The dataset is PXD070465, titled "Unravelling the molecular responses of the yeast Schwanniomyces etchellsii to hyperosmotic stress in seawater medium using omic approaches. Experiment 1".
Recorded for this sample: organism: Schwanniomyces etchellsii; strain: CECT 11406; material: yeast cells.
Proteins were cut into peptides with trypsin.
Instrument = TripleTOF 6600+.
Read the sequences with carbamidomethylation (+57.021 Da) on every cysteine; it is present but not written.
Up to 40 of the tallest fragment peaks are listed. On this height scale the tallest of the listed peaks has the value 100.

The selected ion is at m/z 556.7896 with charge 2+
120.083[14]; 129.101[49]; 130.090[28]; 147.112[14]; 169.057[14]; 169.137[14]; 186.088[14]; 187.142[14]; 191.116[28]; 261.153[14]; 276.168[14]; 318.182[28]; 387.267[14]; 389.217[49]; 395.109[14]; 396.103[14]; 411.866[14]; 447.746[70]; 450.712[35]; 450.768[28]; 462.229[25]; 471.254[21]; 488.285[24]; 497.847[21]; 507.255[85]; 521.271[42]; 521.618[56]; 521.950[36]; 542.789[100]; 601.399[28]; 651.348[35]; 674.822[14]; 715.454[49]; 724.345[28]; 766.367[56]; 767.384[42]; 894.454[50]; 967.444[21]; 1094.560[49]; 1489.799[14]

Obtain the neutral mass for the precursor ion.
1111.565 Da [(m/z − 1.00728) × 2].

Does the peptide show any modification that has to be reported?
Modifications to report: none.

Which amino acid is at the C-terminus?
Lysine, K.

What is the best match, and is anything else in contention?
AFKDYVAGNK
Assignment confidence: 99%

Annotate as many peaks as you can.
  120.08 F immonium
  129.10 y1-H2O
  147.11 y1
  191.12 a2
  261.15 y2
  318.18 y3
  389.22 y4
  447.75 y8++
  462.23 b4
  471.25 y5-NH3
  488.29 y5
  521.27 y9++
  651.35 y6
  766.37 y7
  894.45 y8

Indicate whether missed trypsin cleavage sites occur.
Number missed: 1, directly after K3.